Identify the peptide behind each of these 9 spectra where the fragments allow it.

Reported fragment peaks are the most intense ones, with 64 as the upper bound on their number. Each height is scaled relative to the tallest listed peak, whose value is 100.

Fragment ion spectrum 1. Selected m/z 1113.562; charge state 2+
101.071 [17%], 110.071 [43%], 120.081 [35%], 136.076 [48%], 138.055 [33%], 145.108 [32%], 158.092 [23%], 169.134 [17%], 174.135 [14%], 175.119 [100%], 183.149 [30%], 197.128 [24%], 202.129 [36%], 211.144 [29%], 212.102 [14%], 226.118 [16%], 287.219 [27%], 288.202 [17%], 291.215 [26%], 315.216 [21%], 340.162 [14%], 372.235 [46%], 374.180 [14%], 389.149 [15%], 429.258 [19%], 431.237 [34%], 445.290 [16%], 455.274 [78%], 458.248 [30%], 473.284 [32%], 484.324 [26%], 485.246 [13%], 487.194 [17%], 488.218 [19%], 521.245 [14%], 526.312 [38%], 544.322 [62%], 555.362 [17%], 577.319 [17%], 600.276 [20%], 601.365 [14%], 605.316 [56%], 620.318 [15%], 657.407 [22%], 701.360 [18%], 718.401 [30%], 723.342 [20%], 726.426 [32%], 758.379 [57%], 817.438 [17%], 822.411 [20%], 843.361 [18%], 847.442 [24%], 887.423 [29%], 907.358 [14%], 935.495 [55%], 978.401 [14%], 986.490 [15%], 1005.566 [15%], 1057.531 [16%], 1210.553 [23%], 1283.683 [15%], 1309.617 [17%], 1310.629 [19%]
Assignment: (+144.10)-GLGTALC(+57.02)VVC(+57.02)DLVYEQQR selected as M+1
ID confidence: 99%
Could also be: none in contention
Calculated mass: 2224.1102 Da
Explained intensity: 50%
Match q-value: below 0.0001
Matched peaks: 175.119 is y1 | 431.237 is y3 | 723.342 is y5 | 822.411 is y6 | 935.495 is y7 | 1210.553 is y9 | 1309.617 is y10 | 202.129 is b1 | 315.216 is b2 | 372.235 is b3 | 473.284 is b4 | 544.322 is b5 | 657.407 is b6 | 817.438 is b7 | 158.092 is y1-17 | 455.274 is b4-18 | 526.312 is b5-18 | 174.135 is a1 | 287.219 is a2 | 445.290 is a4 | 389.149 is internal C(+57.02)DL | 488.218 is internal VC(+57.02)DL | 101.071 is Q immonium | 136.076 is Y immonium | 145.108 is intact tag | 1310.629 is y10+i

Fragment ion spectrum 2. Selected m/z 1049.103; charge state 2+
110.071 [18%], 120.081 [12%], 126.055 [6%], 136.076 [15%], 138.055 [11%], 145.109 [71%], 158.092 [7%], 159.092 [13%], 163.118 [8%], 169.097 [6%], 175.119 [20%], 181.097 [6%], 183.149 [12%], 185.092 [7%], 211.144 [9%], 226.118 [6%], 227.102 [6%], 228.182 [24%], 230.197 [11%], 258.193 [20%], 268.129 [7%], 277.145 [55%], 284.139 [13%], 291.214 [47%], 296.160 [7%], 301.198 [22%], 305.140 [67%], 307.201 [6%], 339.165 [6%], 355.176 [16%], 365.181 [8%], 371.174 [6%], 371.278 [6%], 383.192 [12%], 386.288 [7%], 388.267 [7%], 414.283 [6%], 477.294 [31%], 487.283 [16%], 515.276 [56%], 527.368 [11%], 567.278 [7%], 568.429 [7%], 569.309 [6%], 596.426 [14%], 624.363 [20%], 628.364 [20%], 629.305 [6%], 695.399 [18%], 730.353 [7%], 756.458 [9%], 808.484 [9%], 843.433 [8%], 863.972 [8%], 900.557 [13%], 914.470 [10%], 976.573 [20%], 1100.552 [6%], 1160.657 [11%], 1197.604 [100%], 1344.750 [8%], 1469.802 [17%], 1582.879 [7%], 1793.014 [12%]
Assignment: (+144.10)-ILPPTSPSPSPALAFWK(+144.10)
ID confidence: 99%
Could also be: none in contention
Calculated mass: 2096.1914 Da
Explained intensity: 32%
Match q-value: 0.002
Matched peaks: 291.214 is y1 | 477.294 is y2 | 624.363 is y3 | 695.399 is y4 | 808.484 is y5 | 976.573 is y7 | 1160.657 is y9 | 1344.750 is y11 | 863.972 is y15(2+) | 258.193 is b1 | 371.278 is b2 | 230.197 is a1 | 296.160 is internal PPT | 383.192 is internal PPTS | 567.278 is internal PPTSPS | 120.081 is F immonium | 159.092 is W immonium | 145.109 is intact tag

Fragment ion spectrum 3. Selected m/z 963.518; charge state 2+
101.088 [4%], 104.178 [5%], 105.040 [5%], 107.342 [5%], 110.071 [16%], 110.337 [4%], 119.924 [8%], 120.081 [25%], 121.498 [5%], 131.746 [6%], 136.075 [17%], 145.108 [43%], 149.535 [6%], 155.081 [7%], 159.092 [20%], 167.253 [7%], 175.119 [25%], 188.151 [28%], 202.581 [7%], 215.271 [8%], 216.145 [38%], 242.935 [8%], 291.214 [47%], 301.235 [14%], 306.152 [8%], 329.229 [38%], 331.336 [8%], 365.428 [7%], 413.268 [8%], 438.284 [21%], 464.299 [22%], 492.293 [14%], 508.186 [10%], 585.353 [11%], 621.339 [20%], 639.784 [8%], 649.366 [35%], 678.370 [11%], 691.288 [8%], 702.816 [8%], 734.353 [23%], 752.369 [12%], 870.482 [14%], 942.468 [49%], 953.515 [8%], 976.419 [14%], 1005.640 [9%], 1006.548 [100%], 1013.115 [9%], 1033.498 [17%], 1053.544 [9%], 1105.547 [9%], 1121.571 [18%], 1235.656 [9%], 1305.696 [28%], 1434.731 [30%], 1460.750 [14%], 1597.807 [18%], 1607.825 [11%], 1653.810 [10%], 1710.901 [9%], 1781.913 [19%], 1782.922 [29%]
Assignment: (+144.10)-ALYEALDLQSAFFK(+144.10), carrying a sodium ion in place of a proton (+21.982 Da) at an undetermined site
ID confidence: 90%
Could also be: none in contention
Matched peaks: 291.214 is y1 | 438.284 is y2 | 585.353 is y3 | 1121.571 is y8 | 1305.696 is y10 | 1434.731 is y11 | 1597.807 is y12 | 1710.901 is y13 | 216.145 is b1 | 329.229 is b2 | 492.293 is b3 | 621.339 is b4 | 942.468 is b7 | 188.151 is a1 | 301.235 is a2 | 464.299 is a3 | 120.081 is F immonium | 136.075 is Y immonium | 145.108 is intact tag

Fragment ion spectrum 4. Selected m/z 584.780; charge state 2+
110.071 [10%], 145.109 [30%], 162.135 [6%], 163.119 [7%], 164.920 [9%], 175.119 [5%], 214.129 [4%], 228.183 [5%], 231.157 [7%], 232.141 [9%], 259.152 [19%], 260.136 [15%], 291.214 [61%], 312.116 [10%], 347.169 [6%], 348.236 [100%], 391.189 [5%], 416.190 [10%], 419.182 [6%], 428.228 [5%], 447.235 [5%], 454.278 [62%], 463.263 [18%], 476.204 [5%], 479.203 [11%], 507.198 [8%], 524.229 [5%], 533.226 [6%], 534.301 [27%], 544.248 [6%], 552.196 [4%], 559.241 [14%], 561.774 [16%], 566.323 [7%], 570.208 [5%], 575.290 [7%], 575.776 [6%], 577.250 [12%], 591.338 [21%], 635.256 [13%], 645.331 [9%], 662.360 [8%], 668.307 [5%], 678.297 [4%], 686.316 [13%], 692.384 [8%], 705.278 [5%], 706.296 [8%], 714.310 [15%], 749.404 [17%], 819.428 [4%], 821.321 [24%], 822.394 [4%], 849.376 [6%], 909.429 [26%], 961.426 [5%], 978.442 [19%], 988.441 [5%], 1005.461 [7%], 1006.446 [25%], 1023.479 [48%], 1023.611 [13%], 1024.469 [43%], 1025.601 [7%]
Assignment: (+144.10)-S(+27.99)SC(+57.02)QADGK(+144.10)
ID confidence: 80%
Could also be: (+144.10)-SS(+27.99)C(+57.02)QADGK(+144.10) (10%)
Matched peaks (best match): 291.214 is y1 | 348.236 is y2 | 463.263 is y3 | 534.301 is y4 | 662.360 is y5 | 822.394 is y6 | 909.429 is y7 | 260.136 is b1 | 347.169 is b2 | 507.198 is b3 | 635.256 is b4 | 706.296 is b5 | 821.321 is b6 | 645.331 is y5-17 | 232.141 is a1 | 479.203 is a3 | 678.297 is a5 | 575.776 is p-18(2+) | 145.109 is intact tag

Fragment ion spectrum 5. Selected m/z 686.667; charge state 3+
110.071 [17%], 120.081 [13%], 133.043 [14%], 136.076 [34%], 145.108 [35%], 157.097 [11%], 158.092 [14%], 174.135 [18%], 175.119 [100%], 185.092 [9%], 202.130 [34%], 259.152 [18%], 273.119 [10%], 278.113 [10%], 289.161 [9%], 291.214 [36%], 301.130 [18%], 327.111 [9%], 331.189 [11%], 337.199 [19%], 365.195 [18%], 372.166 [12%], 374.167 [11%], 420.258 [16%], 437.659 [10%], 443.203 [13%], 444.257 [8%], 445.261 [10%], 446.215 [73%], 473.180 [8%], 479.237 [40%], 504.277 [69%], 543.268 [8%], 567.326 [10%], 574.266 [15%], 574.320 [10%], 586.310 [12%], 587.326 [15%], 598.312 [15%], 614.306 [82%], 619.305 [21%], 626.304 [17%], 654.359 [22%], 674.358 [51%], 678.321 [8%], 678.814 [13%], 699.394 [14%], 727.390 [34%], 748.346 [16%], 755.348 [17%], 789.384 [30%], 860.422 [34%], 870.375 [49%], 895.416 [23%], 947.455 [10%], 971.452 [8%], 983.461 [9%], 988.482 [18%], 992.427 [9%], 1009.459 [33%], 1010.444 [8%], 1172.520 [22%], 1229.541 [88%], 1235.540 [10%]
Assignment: YHAAPC(+57.02)NSIYNISFEK(+144.10)
ID confidence: 90%
Could also be: none in contention
Calculated mass: 2056.9798 Da
Explained intensity: 17%
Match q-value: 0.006
Matched peaks: 291.214 is y1 | 420.258 is y2 | 567.326 is y3 | 654.359 is y4 | 301.130 is b2 | 372.166 is b3 | 443.203 is b4 | 110.071 is H immonium | 120.081 is F immonium | 133.043 is C(cam) immonium | 136.076 is Y immonium | 145.108 is intact tag

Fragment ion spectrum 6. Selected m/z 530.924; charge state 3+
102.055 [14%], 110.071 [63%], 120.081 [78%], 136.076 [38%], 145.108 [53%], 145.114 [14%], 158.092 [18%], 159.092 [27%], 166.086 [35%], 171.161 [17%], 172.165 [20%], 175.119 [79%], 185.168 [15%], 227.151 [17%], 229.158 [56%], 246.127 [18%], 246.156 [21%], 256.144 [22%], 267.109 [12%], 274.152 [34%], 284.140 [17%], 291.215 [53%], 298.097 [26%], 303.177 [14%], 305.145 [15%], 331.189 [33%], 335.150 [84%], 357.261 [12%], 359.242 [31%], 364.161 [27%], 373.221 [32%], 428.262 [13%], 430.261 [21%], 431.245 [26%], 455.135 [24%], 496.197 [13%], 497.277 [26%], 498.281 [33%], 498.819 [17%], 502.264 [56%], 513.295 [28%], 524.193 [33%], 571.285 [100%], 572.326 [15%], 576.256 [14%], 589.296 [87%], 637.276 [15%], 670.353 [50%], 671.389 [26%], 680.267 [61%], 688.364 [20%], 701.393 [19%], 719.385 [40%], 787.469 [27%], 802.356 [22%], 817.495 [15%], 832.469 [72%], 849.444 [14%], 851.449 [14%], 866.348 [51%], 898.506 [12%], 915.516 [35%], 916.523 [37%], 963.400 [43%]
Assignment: (+144.10)-EVESVTPEHC(+57.02)IF
ID confidence: 99%
Could also be: none in contention
Calculated mass: 1589.7517 Da
Explained intensity: 36%
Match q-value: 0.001
Matched peaks: 166.086 is y1 | 576.256 is y4 | 802.356 is y6 | 274.152 is b1 | 373.221 is b2 | 502.264 is b3 | 589.296 is b4 | 688.364 is b5 | 571.285 is b4-18 | 670.353 is b5-18 | 246.156 is a1 | 364.161 is internal PEH | 524.193 is internal PEHC(+57.02) | 637.276 is internal PEHC(+57.02)I | 102.055 is E immonium | 110.071 is H immonium | 120.081 is F immonium | 145.108 is intact tag

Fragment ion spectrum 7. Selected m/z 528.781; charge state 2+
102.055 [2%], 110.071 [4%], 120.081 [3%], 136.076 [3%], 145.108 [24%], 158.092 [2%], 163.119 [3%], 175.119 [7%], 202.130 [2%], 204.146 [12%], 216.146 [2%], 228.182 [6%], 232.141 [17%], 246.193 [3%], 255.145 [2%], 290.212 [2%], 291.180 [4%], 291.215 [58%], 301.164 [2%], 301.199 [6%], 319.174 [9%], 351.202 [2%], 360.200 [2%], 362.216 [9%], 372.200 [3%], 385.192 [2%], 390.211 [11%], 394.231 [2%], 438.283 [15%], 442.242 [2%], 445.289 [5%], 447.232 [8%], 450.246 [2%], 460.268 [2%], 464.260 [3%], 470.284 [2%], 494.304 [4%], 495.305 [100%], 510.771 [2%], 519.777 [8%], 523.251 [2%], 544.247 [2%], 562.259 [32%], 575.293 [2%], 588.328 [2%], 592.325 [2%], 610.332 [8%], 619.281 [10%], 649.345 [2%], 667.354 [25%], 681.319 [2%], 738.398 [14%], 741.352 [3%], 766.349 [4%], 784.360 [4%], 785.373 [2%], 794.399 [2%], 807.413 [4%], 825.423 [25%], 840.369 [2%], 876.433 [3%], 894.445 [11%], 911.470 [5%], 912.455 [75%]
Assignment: (+144.10)-SSAGDGFK(+144.10)
ID confidence: 99%
Could also be: none in contention
Calculated mass: 1055.5491 Da
Explained intensity: 69%
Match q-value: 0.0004
Matched peaks: 291.215 is y1 | 438.283 is y2 | 495.305 is y3 | 610.332 is y4 | 667.354 is y5 | 738.398 is y6 | 825.423 is y7 | 232.141 is b1 | 319.174 is b2 | 390.211 is b3 | 447.232 is b4 | 562.259 is b5 | 619.281 is b6 | 766.349 is b7 | 592.325 is y4-18 | 649.345 is y5-18 | 807.413 is y7-18 | 301.164 is b2-18 | 372.200 is b3-18 | 544.247 is b5-18 | 204.146 is a1 | 291.180 is a2 | 362.216 is a3 | 519.777 is p-18(2+) | 120.081 is F immonium | 145.108 is intact tag

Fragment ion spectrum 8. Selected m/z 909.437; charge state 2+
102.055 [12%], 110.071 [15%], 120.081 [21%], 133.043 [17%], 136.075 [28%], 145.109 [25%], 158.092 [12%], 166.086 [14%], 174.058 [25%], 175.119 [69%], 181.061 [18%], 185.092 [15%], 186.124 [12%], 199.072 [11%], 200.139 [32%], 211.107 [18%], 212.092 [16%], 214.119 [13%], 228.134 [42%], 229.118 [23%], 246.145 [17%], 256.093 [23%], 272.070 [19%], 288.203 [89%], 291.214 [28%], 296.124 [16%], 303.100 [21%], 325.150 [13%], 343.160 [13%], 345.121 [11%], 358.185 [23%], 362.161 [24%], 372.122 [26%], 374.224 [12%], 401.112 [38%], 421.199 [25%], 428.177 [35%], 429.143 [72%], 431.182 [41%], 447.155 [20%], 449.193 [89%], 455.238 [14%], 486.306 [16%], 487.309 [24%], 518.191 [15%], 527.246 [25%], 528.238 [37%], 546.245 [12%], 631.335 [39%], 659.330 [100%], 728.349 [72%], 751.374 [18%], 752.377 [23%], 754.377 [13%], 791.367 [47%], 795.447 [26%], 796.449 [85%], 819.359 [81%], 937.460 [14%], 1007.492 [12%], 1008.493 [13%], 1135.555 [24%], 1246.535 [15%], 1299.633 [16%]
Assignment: (+144.10)-GC(+57.02)SPIC(+57.02)PSENVNLNL
ID confidence: 99%
Could also be: none in contention
Calculated mass: 1816.8570 Da
Explained intensity: 41%
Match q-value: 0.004
Matched peaks: 246.145 is y2 | 362.161 is b2 | 449.193 is b3 | 546.245 is b4 | 659.330 is b5 | 819.359 is b6 | 1246.535 is b10 | 228.134 is y2-18 | 229.118 is y2-17 | 431.182 is b3-18 | 528.238 is b4-18 | 421.199 is a3 | 631.335 is a5 | 791.367 is a6 | 325.150 is internal ENV-18 | 343.160 is internal ENV | 345.121 is internal C(+57.02)SP | 428.177 is internal PSEN | 527.246 is internal PSENV | 102.055 is E immonium | 133.043 is C(cam) immonium | 145.109 is intact tag

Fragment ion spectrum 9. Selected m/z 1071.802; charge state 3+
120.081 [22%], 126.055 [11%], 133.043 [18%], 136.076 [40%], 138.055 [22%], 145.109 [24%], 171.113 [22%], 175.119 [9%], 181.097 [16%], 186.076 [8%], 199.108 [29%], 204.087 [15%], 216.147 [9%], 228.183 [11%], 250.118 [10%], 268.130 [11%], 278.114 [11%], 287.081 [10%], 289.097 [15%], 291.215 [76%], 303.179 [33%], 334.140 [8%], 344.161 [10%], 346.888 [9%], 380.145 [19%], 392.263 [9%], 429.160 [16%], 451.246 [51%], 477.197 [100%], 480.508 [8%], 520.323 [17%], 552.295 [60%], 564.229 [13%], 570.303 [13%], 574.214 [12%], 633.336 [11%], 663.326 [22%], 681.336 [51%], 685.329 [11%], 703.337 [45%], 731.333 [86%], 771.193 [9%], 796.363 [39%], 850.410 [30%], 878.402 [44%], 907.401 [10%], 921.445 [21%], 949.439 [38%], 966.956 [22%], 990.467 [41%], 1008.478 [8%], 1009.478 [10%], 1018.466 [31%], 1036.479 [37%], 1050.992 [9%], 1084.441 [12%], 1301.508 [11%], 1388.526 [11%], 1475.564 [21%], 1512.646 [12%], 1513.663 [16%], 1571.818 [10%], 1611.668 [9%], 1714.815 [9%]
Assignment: (+144.10)-ASPTSDFAS(+27.99)PTYDLISSGC(+57.02)C(+57.02)QDETC(+57.02)K(+144.10)
ID confidence: 70%
Could also be: (+144.10)-ASPTSDFASPT(+27.99)YDLISSGC(+57.02)C(+57.02)QDETC(+57.02)K(+144.10) (10%); other (20%)
Matched peaks (best match): 291.215 is y1 | 451.246 is y2 | 552.295 is y3 | 681.336 is y4 | 796.363 is y5 | 1084.441 is y7 | 1301.508 is y9 | 1388.526 is y10 | 1475.564 is y11 | 216.147 is b1 | 303.179 is b2 | 703.337 is b6 | 850.410 is b7 | 921.445 is b8 | 1036.479 is b9 | 1512.646 is b13 | 663.326 is y4-18 | 907.401 is y6-17 | 570.303 is b5-18 | 685.329 is b6-18 | 1018.466 is b9-18 | 1008.478 is a9 | 171.113 is internal PT-28 | 181.097 is internal PT-18 | 199.108 is internal PT | 289.097 is internal C(+57.02)Q | 334.140 is internal DFA | 380.145 is internal TYD | 477.197 is internal S(+27.99)PTY | 120.081 is F immonium | 133.043 is C(cam) immonium | 136.076 is Y immonium | 145.109 is intact tag | 1009.478 is a9+i

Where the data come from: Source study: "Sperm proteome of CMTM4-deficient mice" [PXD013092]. The analysed material came from Mus musculus. Experimental condition: material: sperm; itraq mix: Cmtm4 knockout and wild type. The digesting enzyme was trypsin. The instrument used was Q Exactive.